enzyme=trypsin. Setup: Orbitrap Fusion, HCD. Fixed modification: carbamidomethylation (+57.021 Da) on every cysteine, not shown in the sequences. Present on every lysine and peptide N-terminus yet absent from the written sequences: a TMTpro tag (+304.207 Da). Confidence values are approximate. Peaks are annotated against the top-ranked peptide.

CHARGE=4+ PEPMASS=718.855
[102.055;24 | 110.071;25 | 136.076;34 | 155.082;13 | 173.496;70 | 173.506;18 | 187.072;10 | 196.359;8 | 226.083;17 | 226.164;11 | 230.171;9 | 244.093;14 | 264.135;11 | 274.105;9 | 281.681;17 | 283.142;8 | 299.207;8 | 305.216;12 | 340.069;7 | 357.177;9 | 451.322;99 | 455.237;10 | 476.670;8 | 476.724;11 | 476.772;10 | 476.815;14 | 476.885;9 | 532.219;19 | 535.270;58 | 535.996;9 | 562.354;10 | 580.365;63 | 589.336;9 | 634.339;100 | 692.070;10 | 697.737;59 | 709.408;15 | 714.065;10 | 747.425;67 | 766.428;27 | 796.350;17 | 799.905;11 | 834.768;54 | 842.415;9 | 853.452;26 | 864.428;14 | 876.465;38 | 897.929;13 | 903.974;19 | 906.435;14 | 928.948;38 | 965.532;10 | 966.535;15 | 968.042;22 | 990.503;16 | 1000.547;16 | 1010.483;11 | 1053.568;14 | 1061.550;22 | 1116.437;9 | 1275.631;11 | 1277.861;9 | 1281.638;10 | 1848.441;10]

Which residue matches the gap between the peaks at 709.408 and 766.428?
The residue matching the gap of 57.020 is glycine (G), residue mass 57.021.

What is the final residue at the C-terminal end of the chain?
The residue is lysine (K).

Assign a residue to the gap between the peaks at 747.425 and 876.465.
The spacing comes out at 129.040. That corresponds to glutamate (E), residue mass 129.043.

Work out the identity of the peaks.
634.339: b3; 451.322: y1; 747.425: b4; 580.365: y2; 535.270: b2; 928.948: b14^2; 876.465: b5; 136.076: Imm-Y; 766.428: y4; 853.452: y5; 110.071: Imm-H; 102.055: Imm-E; 1061.550: b7; 226.083: int EN-H2O; 281.681: y2-H2O^2; 990.503: b6; 709.408: y3; 906.435: y13^2; 864.428: b13^2; 244.093: int EN; 897.929: y13-NH3^2; 305.216: cleaved tag; 226.164: y1^2; 799.905: b12^2; 1010.483: b15^2; 187.072: int GE; 562.354: y2-H2O; 274.105: int SGE; 357.177: int IEN; 283.142: int NAP

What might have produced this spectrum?
DDVIENAPTTHTEEYSGEEK, firm, 99%

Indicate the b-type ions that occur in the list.
b2, b3, b4, b5, b6, b7, b12, b13, b14 and b15.

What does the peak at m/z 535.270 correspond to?
m/z 535.270 corresponds to b2, i.e. the first 2 residues (DD), charge 1+.